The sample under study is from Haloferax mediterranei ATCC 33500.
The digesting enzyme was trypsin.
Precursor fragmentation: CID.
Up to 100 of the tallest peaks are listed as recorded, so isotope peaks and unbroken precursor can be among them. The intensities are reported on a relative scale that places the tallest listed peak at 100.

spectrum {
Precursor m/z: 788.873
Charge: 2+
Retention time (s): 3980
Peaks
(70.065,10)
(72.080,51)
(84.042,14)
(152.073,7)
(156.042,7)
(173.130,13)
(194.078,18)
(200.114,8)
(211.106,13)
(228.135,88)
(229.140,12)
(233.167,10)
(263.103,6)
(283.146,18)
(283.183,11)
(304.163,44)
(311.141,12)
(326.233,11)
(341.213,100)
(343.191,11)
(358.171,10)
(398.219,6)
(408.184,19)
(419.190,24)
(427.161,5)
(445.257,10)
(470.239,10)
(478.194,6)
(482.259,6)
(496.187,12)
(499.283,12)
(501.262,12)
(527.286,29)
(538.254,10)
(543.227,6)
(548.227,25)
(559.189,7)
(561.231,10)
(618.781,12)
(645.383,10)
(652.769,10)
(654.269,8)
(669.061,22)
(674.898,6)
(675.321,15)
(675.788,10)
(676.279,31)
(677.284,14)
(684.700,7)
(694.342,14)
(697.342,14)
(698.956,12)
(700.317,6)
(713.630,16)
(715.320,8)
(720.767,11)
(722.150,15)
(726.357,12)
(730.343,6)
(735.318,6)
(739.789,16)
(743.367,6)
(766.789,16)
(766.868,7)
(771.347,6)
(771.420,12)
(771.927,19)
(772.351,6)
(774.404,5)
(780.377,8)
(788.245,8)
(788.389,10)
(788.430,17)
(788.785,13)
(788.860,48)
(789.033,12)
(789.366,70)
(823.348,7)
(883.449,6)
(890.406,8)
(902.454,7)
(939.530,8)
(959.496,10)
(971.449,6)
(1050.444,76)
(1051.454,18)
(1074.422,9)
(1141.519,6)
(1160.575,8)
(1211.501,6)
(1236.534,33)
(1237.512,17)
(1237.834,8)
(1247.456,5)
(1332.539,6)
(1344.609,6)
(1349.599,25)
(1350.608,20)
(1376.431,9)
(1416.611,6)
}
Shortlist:
1. VQLWC[+57.0215]TIGAEDER: 0.99
Modifications: carbamidomethylation on C5
Elemental formula: C67H105N19O23S
Monoisotopic mass: 1575.7351 Da
Backbone bonds with an ion: 8 of 12
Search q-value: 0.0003
Species: Haloferax mediterranei
Precursor neutral mass: 1575.731 Da
Residues the ladder does not order: V1-Q2, T6-I7, G8-A9, E12-R13
Peak annotations:
* 72.080 = Imm-V
* 211.106 = b2-NH3
* 228.135 = b2
* 229.140 = b2 iso1
* 304.163 = y2
* 341.213 = b3
* 419.190 = y3
* 548.227 = y4
* 618.781 = y10++
* 675.321 = y11++
* 676.279 = y6
* 677.284 = y6 iso1
* 730.343 = y12-H2O++
* 771.347 = b6-NH3
* 772.351 = b6-NH3 iso1
* 780.377 = precursor-NH3++
* 883.449 = b7-H2O
* 890.406 = y8
* 1050.444 = y9
* 1051.454 = y9 iso1
* 1141.519 = b10-NH3
* 1236.534 = y10
* 1349.599 = y11
* 1350.608 = y11 iso1